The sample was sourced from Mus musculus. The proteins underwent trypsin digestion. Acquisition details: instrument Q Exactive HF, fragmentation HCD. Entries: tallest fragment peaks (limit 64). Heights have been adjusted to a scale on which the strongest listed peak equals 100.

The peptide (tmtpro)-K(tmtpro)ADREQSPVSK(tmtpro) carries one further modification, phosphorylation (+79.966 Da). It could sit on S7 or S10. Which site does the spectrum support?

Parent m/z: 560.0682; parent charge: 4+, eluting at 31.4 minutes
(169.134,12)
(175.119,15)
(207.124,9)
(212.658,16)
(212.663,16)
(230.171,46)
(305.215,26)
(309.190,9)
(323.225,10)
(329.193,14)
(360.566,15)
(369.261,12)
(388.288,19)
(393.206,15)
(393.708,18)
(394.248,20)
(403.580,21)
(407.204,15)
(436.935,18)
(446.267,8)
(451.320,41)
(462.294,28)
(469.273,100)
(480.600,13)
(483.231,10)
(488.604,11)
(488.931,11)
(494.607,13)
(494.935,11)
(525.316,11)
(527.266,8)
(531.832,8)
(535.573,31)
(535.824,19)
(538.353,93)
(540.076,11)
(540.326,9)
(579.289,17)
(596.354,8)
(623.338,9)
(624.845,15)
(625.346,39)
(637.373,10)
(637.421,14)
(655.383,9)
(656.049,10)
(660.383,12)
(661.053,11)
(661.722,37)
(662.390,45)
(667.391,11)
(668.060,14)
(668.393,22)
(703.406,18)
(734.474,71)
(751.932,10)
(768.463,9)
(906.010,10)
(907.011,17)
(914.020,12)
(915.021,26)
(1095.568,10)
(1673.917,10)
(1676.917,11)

The peptide is (tmtpro)-K(tmtpro)ADREQS(ph)PVSK(tmtpro); the site is S7. y2 at 538.353, y3 at 637.421 and y4 at 734.474 can be explained by S7 but not by S10.

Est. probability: 99%
Assigned peaks:
451.32 y1
538.35 y2
637.42 y3
734.47 y4
369.26 b1^2
462.29 b3^2
360.57 b4^3
403.58 b5^3
446.27 b6^3
531.83 b4-NH3^2
596.35 b5-NH3^2
660.38 b6-NH3^2
703.41 b7-H3PO4^2
751.93 b8-H3PO4^2
535.57 p-H3PO4^4
305.22 cleaved tag
535.82 p-H3PO4^4 M+1